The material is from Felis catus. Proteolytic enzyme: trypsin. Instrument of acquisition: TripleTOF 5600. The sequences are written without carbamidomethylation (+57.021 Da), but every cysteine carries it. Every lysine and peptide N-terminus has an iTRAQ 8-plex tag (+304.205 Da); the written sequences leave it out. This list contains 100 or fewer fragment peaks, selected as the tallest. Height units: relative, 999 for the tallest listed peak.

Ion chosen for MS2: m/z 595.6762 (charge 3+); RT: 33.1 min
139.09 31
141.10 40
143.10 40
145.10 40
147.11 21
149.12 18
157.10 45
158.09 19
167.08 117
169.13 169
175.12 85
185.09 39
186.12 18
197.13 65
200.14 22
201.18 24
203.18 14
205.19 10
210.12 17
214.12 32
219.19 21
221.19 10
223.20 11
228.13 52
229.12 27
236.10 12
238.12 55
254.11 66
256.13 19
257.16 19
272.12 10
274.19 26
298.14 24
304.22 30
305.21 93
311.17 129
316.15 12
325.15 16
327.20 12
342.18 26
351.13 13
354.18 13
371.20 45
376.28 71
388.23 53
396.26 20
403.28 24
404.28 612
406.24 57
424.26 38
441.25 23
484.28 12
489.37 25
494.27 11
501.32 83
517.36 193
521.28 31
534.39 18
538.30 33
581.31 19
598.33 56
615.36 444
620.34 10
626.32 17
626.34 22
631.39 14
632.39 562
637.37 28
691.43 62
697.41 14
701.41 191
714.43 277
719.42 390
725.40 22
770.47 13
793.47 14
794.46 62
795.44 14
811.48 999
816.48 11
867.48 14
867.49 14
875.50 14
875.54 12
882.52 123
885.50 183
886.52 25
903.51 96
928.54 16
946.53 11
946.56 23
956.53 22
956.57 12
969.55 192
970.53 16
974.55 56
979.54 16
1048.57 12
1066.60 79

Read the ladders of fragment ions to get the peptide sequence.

A precursor at m/z 595.6762 with charge 3+ means a neutral mass of 1784.007 Da.

y series, read from the C-terminus, starting from water plus a proton (19.018):
y1 175.12: +156.10 = R
y2 274.19: +99.07 = V
y3 388.23: +114.04 = N
y4 501.32: +113.09 = L/I
y5 615.36: +114.04 = N
y6 714.43: +99.07 = V
y7 811.48: +97.05 = P
y8 882.52: +71.04 = A
y9 969.55: +87.03 = S
y10 1066.60: +97.05 = P
Spacing between the final y ion and MH+: 718.41 = an open gap

From a start of one proton (1.007), the b ions read from the N-terminal end:
b1 404.28: +403.27 = V with the terminal +304.21
b2 517.36: +113.08 = L/I
b3 632.39: +115.03 = D
b4 719.42: +87.03 = S
b5 816.48: +97.06 = P
b6 903.51: +87.03 = S
b7 974.55: +71.04 = A

The matched sequence, VLDSPSAPVNLNVR, has a theoretical mass of 1784.010 Da. Note that the steps do not separate L from I.

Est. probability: 99%
Fragment matches:
- y1, 175.12
- y2, 274.19
- y3, 388.23
- y4, 501.32
- y5, 615.36
- y6, 714.43
- y7, 811.48
- y7^2+, 406.24
- y8, 882.52
- y9, 969.55
- y10, 1066.60
- b1, 404.28
- b2, 517.36
- b3, 632.39
- b4, 719.42
- b5, 816.48
- b6, 903.51
- b7, 974.55
- y1-NH3, 158.09
- y2-NH3, 257.16
- y3-NH3, 371.20
- y4-NH3, 484.28
- y5-NH3, 598.33
- y6-NH3, 697.41
- y7-NH3, 794.46
- y12-NH3^2+, 626.32
- b4-H2O, 701.41
- b6-H2O, 885.50
- b7-H2O, 956.53
- a1, 376.28
- a2, 489.37
- a4, 691.43
- internal-SP-CO, 157.10
- internal-SP-H2O, 167.08
- internal-PV-CO, 169.13
- internal-SP, 185.09
- internal-VN-CO, 186.12
- internal-PV, 197.13
- internal-NL-CO, 200.14
- internal-VN, 214.12
- internal-NL, 228.13
- internal-LD, 229.12
- internal-PSA-H2O, 238.12
- internal-SPS-H2O, 254.11
- internal-PSA, 256.13
- internal-SPS, 272.12
- internal-LDS-H2O, 298.14
- internal-PVN, 311.17
- internal-LDS, 316.15
- internal-VNL, 327.20
- internal-NLN, 342.18
- internal-PVNL, 424.26
- internal-VNLN, 441.25
- internal-PVNLN, 538.30
- internal-PVNLNV, 637.37